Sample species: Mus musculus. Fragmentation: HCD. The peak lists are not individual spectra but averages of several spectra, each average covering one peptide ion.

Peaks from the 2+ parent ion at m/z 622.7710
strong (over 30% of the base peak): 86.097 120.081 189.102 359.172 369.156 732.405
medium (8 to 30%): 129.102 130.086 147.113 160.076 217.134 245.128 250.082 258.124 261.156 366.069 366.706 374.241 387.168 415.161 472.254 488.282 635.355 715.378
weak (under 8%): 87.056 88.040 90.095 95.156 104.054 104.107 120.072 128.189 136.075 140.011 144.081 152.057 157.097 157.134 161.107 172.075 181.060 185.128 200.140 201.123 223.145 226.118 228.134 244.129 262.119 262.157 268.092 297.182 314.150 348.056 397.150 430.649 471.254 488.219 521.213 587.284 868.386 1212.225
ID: Q[-17.0265]S[+79.9663]SFPFNLNK - 0.75; else Q[-17.0265]SS[+79.9663]FPFNLNK - 0.20
Fragment annotation under the best match:
86.097  immonium L/I
87.056  immonium N
120.081  immonium F
129.102  y1-18
130.086  y1-17
147.113  y1
181.060  b2-98
200.140  NL-28 internal
217.134  FP-28 internal
228.134  NL internal
244.129  y2-17
245.128  FP internal
261.156  y2
262.119  FN internal
262.157  y2 13C
268.092  b3-98
348.056  b3-18
359.172  PFN internal
366.069  b3
366.706  y6(2+)
374.241  y3
415.161  b4-98
471.254  y4-17
472.254  PFNL internal
488.282  y4
635.355  y5
715.378  y6-17
732.405  y6